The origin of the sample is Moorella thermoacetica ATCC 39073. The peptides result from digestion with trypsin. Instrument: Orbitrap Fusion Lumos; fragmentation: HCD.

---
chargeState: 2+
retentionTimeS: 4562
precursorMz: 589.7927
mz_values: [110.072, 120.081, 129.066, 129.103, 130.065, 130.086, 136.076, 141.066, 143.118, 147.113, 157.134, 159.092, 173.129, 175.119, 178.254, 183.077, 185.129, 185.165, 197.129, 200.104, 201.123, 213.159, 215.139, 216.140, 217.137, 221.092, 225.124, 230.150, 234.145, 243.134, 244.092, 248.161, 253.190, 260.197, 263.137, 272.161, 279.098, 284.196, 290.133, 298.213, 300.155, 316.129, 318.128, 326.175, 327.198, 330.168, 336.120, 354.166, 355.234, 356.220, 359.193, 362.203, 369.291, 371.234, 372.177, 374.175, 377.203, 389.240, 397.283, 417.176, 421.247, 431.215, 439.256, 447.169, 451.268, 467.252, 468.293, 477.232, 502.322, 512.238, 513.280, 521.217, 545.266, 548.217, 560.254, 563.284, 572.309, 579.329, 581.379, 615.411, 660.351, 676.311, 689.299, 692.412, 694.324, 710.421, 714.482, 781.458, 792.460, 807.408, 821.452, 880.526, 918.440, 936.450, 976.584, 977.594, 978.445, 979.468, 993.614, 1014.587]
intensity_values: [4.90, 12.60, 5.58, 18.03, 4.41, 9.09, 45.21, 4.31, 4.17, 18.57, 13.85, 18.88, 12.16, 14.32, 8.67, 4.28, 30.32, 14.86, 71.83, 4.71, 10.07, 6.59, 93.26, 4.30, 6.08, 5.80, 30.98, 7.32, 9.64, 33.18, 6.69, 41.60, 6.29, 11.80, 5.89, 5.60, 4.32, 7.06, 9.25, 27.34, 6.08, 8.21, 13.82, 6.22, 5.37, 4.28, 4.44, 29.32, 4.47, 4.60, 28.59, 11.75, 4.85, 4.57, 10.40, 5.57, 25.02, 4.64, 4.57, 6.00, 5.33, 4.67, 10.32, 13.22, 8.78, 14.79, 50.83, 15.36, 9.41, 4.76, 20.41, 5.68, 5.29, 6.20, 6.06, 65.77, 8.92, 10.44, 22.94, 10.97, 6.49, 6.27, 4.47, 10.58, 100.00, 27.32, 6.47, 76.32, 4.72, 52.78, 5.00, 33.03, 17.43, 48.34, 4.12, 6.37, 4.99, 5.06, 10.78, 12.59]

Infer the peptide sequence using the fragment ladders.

The precursor at m/z 589.7927 with charge 2+ has a neutral mass of 1177.571 Da.

Take water plus a proton (19.018) as the start and read the y series from the C-terminus:
y1 147.113: +128.095 = K
y2 248.161: +101.048 = T
y3 377.203: +129.042 = E
y4 563.284: +186.081 = W
y5 694.324: +131.040 = M
y6 807.408: +113.084 = L/I
y7 936.450: +129.042 = E
Last y ion to whole peptide (MH+): 242.13 = a gap that fits E + L/I, or K + N (order open)

For the b series, read from the N-terminus and start from a proton (1.007):
b2 243.134: +242.127 = a gap that fits E + L/I, or K + N (order open)
b3 372.177: +129.043 = E

Combined: <242.127>ELMWETK. These steps give only the mass of each gap. L stands for leucine or isoleucine, which have the same mass.

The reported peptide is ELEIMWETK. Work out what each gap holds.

EL accounts for the 242.127 gap (calc. 242.127).
Calculated mass 1177.569 Da; observed 1177.571 Da.

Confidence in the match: secure
Interpreted peaks: 129.103 (y1-H2O) | 130.086 (y1-NH3) | 147.113 (y1) | 159.092 (imm. W) | 215.139 (a2) | 225.124 (b2-H2O) | 230.150 (y2-H2O) | 243.134 (b2) | 248.161 (y2) | 290.133 (internal MW-CO) | 316.129 (internal WE) | 318.128 (internal MW) | 354.166 (b3-H2O) | 356.220 (internal LEI) | 359.193 (y3-H2O) | 372.177 (b3) | 374.175 (internal EIM) | 377.203 (y3) | 417.176 (internal WET) | 431.215 (internal IMW) | 447.169 (internal MWE) | 467.252 (b4-H2O) | 548.217 (internal MWET) | 560.254 (internal EIMW) | 563.284 (y4) | 676.311 (y5-H2O) | 694.324 (y5) | 807.408 (y6) | 918.440 (y7-H2O) | 936.450 (y7)
Further peaks fit a co-eluting peptide: LALVAELPPVR, charge 2, m/z 589.37; its peaks: 175.119 (y1) | 185.129 (b2) | 298.213 (b3) | 397.283 (b4) | 468.293 (y4) | 581.379 (y5) | 710.421 (y6) | 781.458 (y7) | 880.526 (y8) | 993.614 (y9)